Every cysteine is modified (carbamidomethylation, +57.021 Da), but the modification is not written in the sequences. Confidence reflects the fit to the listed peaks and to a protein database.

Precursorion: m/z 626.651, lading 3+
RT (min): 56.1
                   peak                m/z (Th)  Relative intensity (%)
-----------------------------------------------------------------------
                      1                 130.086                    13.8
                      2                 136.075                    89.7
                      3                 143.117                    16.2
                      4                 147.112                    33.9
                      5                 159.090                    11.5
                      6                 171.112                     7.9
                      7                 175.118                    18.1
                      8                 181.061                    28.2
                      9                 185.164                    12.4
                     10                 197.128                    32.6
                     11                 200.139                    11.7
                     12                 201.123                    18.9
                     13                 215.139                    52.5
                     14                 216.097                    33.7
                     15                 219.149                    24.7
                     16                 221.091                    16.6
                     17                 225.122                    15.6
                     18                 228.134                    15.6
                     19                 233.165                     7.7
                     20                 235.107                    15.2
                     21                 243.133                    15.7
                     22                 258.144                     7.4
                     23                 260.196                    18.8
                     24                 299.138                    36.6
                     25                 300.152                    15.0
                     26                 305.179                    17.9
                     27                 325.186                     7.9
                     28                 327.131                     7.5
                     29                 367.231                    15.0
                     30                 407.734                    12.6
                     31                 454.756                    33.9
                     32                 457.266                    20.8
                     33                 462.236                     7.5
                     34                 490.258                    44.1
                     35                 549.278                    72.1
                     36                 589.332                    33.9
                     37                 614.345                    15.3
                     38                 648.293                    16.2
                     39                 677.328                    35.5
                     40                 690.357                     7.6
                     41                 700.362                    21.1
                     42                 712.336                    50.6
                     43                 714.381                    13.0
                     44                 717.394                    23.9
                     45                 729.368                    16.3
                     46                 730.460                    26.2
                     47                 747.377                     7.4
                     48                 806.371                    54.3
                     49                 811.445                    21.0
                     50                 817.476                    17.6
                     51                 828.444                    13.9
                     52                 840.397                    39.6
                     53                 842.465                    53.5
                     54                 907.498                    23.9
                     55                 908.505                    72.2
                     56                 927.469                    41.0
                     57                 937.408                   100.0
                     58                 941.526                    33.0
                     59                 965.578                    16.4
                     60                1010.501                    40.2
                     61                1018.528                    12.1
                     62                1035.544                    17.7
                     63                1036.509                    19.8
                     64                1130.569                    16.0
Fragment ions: 147.11 [y1 +K]; 677.33 [y5]; 806.37 [y6 +E]; 937.41 [y7 +M]; 614.35 [b5]; 729.37 [b6 +D]; 842.47 [b7 +L]; 941.53 [b8 +V]; 130.09 [y1-17]; 258.14 [y2-18]
Assignment: KKEIDDLVMECLQEK
Probability: 99%
PTMs: only the fixed ones; Monoisotopic mass: 1876.9274 Da; Share of listed intensity explained: 22%; Cleavages seen: 7 of 14; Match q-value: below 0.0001; Source protein: Upstream activation factor subunit spp27 (A0A7M7GD48); Position in protein: 46-60; Organism: Nasonia vitripennis; Neutral mass: 1876.931 Da; Residues the ladder does not order: K1-D5, C11-E14
Probable second peptide in the scan: ELGLQYPGGYR [z=2] - 175.12 [y1]; 243.13 [b2]; 300.15 [b3]; 549.28 [y5]; 712.34 [y6]; 840.40 [y7]; 1010.50 [y9]

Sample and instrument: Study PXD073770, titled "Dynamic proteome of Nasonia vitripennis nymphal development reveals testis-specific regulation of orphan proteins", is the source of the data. The biological source of the sample is Nasonia vitripennis. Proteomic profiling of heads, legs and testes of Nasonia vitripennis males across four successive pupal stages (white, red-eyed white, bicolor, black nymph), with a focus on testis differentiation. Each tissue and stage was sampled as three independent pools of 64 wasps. Protein digestion was performed with trypsin. Recorded on Q Exactive HF.